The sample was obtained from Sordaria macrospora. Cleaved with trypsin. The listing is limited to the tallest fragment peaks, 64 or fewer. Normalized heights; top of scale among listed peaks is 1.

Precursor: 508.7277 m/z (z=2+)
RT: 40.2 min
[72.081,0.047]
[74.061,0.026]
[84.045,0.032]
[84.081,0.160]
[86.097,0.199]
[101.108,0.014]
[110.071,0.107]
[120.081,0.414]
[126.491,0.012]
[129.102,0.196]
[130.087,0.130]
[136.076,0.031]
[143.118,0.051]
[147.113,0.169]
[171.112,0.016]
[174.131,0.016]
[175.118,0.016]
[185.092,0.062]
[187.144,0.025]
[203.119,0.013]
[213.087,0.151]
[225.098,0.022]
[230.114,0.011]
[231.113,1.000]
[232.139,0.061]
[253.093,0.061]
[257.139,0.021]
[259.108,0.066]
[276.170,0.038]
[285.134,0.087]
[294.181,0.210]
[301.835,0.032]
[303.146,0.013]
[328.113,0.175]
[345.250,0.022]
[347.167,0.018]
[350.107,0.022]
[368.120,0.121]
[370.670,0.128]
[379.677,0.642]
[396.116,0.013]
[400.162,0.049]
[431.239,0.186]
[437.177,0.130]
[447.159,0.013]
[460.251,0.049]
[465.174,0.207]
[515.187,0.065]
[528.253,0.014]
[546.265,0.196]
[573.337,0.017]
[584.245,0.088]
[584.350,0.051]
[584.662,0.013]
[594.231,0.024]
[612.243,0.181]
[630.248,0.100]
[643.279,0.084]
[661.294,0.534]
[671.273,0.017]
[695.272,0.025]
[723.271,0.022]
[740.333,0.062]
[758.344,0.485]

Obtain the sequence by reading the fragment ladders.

The precursor at m/z 508.7277 with charge 2+ has a neutral mass of 1015.441 Da.

y-ion ladder, read starting at the C-terminus, from H2O plus a proton (19.018):
y1 147.113: +128.095 = K
y2 294.181: +147.068 = F
y3 431.239: +137.058 = H
y4 546.265: +115.026 = D
y5 661.294: +115.029 = D
y6 758.344: +97.050 = P
Remaining mass between the last y ion and MH+: 258.10 = a gap consistent with E + E

Stepping through the b ions from the N-terminus, beginning from a proton (1.007):
b2 259.108: +258.101 = a gap consistent with E + E
b 723.271: +464.163 = a gap (residues unknown)
Delta mass, final b ion to full peptide (MH+ minus water): 275.17 = maybe F + K; order not shown

The steps fix {258.101}PDDHFK, where a mass stands for residues that they leave open.

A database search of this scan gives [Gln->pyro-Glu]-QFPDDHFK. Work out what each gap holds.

[Gln->pyro-Glu]-QF accounts for the 258.101 gap (calc. 258.100).
Whole peptide: calculated 1015.440 Da, measured 1015.441.

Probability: 99%
Peak identities: a1 (84.045), imm K-17 (84.081), imm K (101.108), imm H (110.071), imm F (120.081), y1-18 (129.102), y1-17 (130.087), y1 (147.113), internal PD-28 (185.092), internal PD (213.087), internal DH-28 (225.098), a2 (231.113), internal DH (253.093), internal HF-28 (257.139), b2 (259.108), y2-18 (276.170), internal HF (285.134), y2 (294.181), internal PDD (328.113), internal DDH (368.120), y6-18^2 (370.670), y6^2 (379.677), internal DHF (400.162), y3 (431.239), internal PDDH (465.174), internal DDHF (515.187), y4-18 (528.253), y4 (546.265), internal PDDHF (612.243), y5-18 (643.279), y5 (661.294), a6 (695.272), b6 (723.271), y6-18 (740.333), y6 (758.344)